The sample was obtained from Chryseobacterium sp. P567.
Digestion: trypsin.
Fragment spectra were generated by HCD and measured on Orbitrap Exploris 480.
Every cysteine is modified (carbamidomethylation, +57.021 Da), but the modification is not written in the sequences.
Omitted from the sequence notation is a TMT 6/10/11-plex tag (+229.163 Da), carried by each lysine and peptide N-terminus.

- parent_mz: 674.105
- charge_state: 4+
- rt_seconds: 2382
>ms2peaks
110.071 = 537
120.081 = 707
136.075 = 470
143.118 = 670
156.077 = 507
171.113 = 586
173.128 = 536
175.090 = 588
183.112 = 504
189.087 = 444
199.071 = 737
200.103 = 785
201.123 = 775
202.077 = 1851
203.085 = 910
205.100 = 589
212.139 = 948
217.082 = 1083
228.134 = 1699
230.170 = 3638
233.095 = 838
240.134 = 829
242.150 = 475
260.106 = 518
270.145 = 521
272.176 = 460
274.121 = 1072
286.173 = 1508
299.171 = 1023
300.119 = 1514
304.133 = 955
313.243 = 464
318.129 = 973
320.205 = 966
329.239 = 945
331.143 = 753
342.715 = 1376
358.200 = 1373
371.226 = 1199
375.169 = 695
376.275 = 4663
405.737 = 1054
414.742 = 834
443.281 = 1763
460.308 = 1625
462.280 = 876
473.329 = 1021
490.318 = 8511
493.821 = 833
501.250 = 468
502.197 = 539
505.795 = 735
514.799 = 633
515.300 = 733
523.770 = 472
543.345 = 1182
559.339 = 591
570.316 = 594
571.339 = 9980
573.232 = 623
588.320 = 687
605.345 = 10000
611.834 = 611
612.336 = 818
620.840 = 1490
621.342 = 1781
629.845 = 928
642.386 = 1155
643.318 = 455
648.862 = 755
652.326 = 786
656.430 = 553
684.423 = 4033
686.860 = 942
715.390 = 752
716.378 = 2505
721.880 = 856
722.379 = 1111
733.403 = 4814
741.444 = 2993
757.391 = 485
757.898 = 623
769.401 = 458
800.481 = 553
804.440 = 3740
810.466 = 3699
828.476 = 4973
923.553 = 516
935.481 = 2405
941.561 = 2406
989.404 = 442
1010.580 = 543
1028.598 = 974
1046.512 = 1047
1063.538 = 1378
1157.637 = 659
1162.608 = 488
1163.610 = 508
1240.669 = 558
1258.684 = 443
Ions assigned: 376.275 (y1+), 490.318 (y2+), 605.345 (y3+), 733.403 (y4+), 804.440 (y5+), 935.481 (y6+), 1063.538 (y7+), 1162.608 (y8+), 329.239 (b1+), 443.281 (b2+), 571.339 (b3+), 684.423 (b4+), 741.444 (b5+), 828.476 (b6+), 941.561 (b7+), 1028.598 (b8+), 1157.637 (b9+), 1258.684 (b10+), 588.320 (y3-NH3+), 715.390 (y4-H2O+), 716.378 (y4-NH3+), 1046.512 (y7-NH3+), 810.466 (b6-H2O+), 923.553 (b7-H2O+), 1010.580 (b8-H2O+), 1240.669 (b10-H2O+), 543.345 (a3+), 656.430 (a4+), 800.481 (a6+), 143.118 (internal IG-CO), 171.113 (internal IG), 173.128 (internal SL-CO), 175.090 (internal MA-CO), 183.112 (internal SL-H2O), 189.087 (internal SE-CO), 199.071 (internal SE-H2O), 200.103 (internal AQ), 201.123 (internal SL), 203.085 (internal MA), 205.100 (internal TM-CO), 217.082 (internal SE), 228.134 (internal VQ), 233.095 (internal TM), 242.150 (internal QI), 260.106 (internal QM), 274.121 (internal MAA), 299.171 (internal QIG), 300.119 (internal SET-H2O), 304.133 (internal TMA), 318.129 (internal SET), 331.143 (internal QMA), 371.226 (internal IGSL), 375.169 (internal TMAA), 230.170 (tag ion), 1163.610 (y8+ 13C)
Match: VNQIGSLSETMAAVQMAQN[Deamidated]NK - 95%
Elemental formula: C107[13C]8H195N29[15N]2O38S2 | Calculated monoisotopic mass: 2692.3930 Da | Explained intensity: 73% | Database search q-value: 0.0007 | Measured neutral mass: 2692.391 Da